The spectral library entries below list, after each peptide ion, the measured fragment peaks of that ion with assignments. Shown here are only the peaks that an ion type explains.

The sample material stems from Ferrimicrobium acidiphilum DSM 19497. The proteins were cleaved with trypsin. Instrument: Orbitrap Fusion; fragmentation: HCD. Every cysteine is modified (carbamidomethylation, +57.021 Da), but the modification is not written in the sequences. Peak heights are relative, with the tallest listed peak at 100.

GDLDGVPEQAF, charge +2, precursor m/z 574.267
BEGIN PEAKS
[120.08, 21] (imm(F))
[157.10, 5] (int. GV)
[166.09, 46] (y1)
[173.05, 8] (b2)
[199.11, 8] (int. PE-CO)
[200.10, 7] (int. QA)
[227.10, 29] (int. PE)
[229.12, 11] (int. DL)
[237.12, 10] (y2)
[272.12, 10] (int. DGV)
[286.14, 14] (b3)
[311.13, 8] (int. EQA-H2O)
[329.15, 11] (int. EQA)
[347.17, 17] (y3-H2O)
[355.16, 70] (int. PEQ)
[365.18, 16] (y3)
[401.17, 10] (b4)
[426.20, 40] (int. PEQA)
[458.19, 10] (b5)
[494.23, 6] (y4)
[529.26, 17] (a6)
[539.25, 17] (b6-H2O)
[557.26, 23] (b6)
[591.28, 100] (y5)
END PEAKS
ID confidence: confident

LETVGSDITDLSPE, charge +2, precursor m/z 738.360
BEGIN PEAKS
[185.09, 2] (int. SP)
[243.13, 3] (b2)
[245.11, 100] (y2)
[326.17, 3] (b3-H2O)
[332.15, 14] (y3)
[344.18, 3] (b3)
[425.24, 2] (b4-H2O)
[443.25, 2] (b4)
[661.30, 1] (y6)
[684.32, 4] (b7-H2O)
[702.33, 6] (b7)
[797.41, 4] (b8-H2O)
[815.42, 3] (b8)
[898.46, 2] (b9-H2O)
[916.47, 2] (b9)
[1013.48, 4] (b10-H2O)
[1031.49, 8] (b10)
[1114.53, 3] (y11-H2O)
[1126.57, 3] (b11-H2O)
[1144.59, 3] (b11)
[1213.60, 9] (b12-H2O)
[1231.61, 5] (b12)
END PEAKS
ID confidence: confident

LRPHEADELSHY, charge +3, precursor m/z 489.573
BEGIN PEAKS
[252.66, 49] (b4(2+))
[317.18, 92] (b5(2+))
[319.14, 43] (y2)
[352.70, 70] (b6(2+))
[410.21, 46] (b7(2+))
[474.73, 47] (b8(2+))
[504.30, 100] (b4)
[565.79, 53] (b10-H2O(2+))
[643.32, 39] (b11(2+))
[648.30, 42] (y5)
[763.33, 78] (y6)
[834.36, 56] (y7)
[948.46, 45] (b8)
END PEAKS
ID confidence: confident